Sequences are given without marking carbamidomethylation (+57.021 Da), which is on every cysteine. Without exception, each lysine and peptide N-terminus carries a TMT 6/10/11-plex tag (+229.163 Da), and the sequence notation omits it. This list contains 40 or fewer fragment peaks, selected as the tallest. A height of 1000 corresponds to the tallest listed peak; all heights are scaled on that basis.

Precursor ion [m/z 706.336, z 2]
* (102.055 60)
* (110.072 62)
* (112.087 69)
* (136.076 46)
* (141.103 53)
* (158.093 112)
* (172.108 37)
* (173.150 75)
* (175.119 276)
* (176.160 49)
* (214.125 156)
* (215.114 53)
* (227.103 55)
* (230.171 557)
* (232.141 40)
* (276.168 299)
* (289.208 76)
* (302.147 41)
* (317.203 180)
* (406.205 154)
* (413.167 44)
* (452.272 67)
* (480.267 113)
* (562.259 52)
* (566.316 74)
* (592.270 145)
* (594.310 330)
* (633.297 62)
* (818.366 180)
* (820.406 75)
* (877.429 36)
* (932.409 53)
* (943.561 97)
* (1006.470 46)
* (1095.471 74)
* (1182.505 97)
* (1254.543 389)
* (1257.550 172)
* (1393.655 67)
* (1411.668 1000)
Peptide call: SYNPEGESSGR 99%
Calculated monoisotopic mass: 1410.6578 Da
Explained intensity: 69%
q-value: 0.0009
Source protein: DNA-directed RNA polymerase II subunit GRINL1A (POLR2M, P0CAP2)
Order not fixed by the main ion series: P4-E5
Annotation:
imm E: 102.055
imm R-17: 112.087
imm Y: 136.076
y1-17: 158.093
y1: 175.119
y2-17: 215.114
cleaved tag: 230.171
y2: 232.141
a1: 289.208
y3-17: 302.147
b1: 317.203
y4: 406.205
internal PEGE: 413.167
a2: 452.272
b2: 480.267
a3: 566.316
y6: 592.270
b3: 594.310
y8: 818.366
b5: 820.406
b6: 877.429
y9: 932.409
b7: 1006.470
y10: 1095.471
prec: 1411.668

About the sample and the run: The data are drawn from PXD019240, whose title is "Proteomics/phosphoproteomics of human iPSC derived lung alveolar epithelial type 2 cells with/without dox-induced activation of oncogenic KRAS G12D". Material from Homo sapiens was analysed. Recorded for this sample: strain: iPSC line with NKX2-1 GFP and SFTPC tdTomato reporters; material: iPSC-derived alveolar epithelial type 2 cells; genotype: doxycycline-inducible KRAS G12D in AAVS1; extract: whole proteome; tmt mix: doxycycline vs vehicle. Digestion enzyme: trypsin. Source instrument: Q Exactive HF-X. Note that fragments of known charge are reported as if singly charged.